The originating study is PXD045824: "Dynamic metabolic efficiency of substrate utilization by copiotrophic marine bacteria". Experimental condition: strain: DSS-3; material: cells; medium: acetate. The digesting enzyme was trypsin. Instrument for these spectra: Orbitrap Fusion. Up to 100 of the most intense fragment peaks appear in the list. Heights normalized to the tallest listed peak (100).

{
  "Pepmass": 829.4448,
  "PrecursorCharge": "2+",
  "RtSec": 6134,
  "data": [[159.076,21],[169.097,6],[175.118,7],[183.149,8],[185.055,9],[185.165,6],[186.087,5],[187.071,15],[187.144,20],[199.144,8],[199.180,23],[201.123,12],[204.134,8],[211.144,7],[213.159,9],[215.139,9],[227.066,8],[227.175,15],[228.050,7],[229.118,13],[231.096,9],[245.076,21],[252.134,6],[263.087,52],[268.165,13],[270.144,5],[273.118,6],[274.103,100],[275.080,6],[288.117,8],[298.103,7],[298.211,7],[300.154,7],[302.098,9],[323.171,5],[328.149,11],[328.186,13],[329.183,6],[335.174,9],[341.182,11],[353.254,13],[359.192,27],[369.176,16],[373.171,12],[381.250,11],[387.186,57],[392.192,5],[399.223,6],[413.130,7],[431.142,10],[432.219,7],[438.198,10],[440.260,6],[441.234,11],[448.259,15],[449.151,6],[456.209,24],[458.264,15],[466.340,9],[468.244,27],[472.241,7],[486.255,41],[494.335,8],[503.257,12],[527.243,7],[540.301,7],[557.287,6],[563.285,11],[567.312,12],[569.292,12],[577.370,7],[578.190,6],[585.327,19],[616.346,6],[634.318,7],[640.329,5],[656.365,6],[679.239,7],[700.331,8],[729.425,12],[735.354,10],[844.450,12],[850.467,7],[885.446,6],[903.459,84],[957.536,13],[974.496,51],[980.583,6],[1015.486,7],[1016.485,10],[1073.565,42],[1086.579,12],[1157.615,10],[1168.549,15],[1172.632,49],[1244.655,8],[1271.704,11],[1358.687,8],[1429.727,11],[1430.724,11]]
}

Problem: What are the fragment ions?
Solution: 204.134 = y(2)+ +GK | 335.174 = y(3)+ +M | 448.259 = y(4)+ +L | 563.285 = y(5)+ +D | 634.318 = y(6)+ +A | 903.459 = y(9)+ +PAT | 974.496 = y(10)+ +A | 1073.565 = y(11)+ +V | 1172.632 = y(12)+ +V | 1271.704 = y(13)+ +V | 159.076 = b(2)+ +SA | 274.103 = b(3)+ +D | 387.186 = b(4)+ +L | 486.255 = b(5)+ +V | 585.327 = b(6)+ +V | 885.446 = y(9)-H2O+ | 369.176 = b(4)-H2O+ | 468.244 = b(5)-H2O+ | 567.312 = b(6)-H2O+ | 359.192 = a(4)+ | 169.097 = int. AP | 185.165 = int. LV-CO | 187.071 = int. AD | 199.144 = int. VV | 201.123 = int. DL-CO | 213.159 = int. LV | 229.118 = int. DL | 252.134 = int. PAT-H2O | 270.144 = int. PAT | 288.117 = int. TAD | 298.211 = int. VVV | 300.154 = int. ADL | 328.186 = int. DLV | 341.182 = int. APAT | 399.223 = int. ADLV | 456.209 = int. PATAD | 569.292 = int. PATADL

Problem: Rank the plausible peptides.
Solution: SADLVVVAPATADLMGK
Assignment confidence: firm
Probable co-eluting peptide: LGPLLTSANLTEGEDE, 2+, precursor 829.91. Ions: 263.087 = y(2)+ | 268.165 = b(3)+ | 381.250 = b(4)+ | 449.151 = y(4)+ | 494.335 = b(5)+ | 578.190 = y(5)+ | 679.239 = y(6)+ | 980.583 = b(10)+